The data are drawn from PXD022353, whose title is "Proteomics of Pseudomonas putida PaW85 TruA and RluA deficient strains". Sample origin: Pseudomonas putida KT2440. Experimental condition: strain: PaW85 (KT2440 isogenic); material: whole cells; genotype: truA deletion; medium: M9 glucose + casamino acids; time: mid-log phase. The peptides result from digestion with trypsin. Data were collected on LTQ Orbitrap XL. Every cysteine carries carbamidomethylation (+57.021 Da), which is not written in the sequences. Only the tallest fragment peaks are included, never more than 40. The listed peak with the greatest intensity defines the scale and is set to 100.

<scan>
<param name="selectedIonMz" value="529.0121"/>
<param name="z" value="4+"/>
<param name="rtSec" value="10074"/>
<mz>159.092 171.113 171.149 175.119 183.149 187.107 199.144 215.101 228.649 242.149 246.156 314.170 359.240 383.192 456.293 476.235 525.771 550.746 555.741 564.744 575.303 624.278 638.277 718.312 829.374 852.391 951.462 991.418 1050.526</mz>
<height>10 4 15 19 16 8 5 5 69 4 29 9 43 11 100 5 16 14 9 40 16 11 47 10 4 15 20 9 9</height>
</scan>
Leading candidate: YRPADDWSHFPLGDPIAR - probable, 90%
Modified residues: none | Elemental formula: C97H137N27O27 | Calculated mass: 2112.0177 Da | Intensity explained: 71% | Bonds covered: 8 of 17 | Precursor neutral mass: 2112.019 Da | Stretches of unproven order: Y1-D6, W7-S8, P11-D14
Ions assigned: y1 at 175.119 | y2 at 246.156 | y3 at 359.240 | y4 at 456.293 | y4++ at 228.649 | b6 at 718.312 | b8 at 991.418 | b9++ at 564.744 | b10++ at 638.277 | b14++ at 829.374 | b9-H2O++ at 555.741 | internal LG at 171.113 | internal PLGD at 383.192 | imm(W) at 159.092